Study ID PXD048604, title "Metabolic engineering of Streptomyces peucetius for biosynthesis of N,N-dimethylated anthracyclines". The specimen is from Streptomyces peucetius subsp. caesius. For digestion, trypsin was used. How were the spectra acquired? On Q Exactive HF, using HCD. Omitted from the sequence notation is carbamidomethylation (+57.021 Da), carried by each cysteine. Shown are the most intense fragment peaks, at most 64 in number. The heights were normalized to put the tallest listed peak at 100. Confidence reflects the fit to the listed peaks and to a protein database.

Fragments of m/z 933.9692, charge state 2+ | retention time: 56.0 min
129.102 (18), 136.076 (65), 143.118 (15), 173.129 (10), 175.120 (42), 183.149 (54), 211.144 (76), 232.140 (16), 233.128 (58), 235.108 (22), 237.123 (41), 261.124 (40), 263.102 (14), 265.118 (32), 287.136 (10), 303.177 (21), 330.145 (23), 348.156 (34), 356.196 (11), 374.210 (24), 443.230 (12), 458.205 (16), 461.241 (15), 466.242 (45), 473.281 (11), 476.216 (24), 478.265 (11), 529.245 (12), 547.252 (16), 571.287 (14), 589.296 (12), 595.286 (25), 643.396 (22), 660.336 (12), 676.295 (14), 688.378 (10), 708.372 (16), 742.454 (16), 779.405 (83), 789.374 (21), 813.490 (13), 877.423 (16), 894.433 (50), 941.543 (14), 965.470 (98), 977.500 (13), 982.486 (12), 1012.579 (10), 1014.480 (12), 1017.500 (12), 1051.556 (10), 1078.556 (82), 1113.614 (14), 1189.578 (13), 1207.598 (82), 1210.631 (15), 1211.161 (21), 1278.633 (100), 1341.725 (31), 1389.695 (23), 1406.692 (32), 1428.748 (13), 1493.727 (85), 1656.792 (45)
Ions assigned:
mz,ion
136.076,immonium Y
175.120,y1
183.149,a2
211.144,b2
232.140,y2
233.128,int(PY-CO)
235.108,int(YA)
261.124,int(PY)
287.136,int(SQA)
303.177,y3
330.145,int(PYS-H2O)
348.156,int(PYS)
356.196,b3-H2O
374.210,b3
443.230,b4-H2O
461.241,b4
466.242,y4
476.216,int(PYSQ)
547.252,int(PYSQA)
571.287,b5-H2O
589.296,b5
595.286,y5
660.336,b6
676.295,int(PYSQAE)
708.372,y6
779.405,y7
789.374,b7
877.423,y16++
894.433,y8
965.470,y9
1078.556,y10
1189.578,y11-H2O
1207.598,y11
1278.633,y12
1406.692,y13
1493.727,y14
1656.792,y15
Likeliest peptide: LPYSQAELADAIEYAGR 0.99
Calculated mass: 1865.9159 Da; Share of listed intensity explained: 76%; Bonds covered: 16 of 16; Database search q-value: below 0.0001; Neutral mass: 1865.924 Da; Order not shown by the fragments: none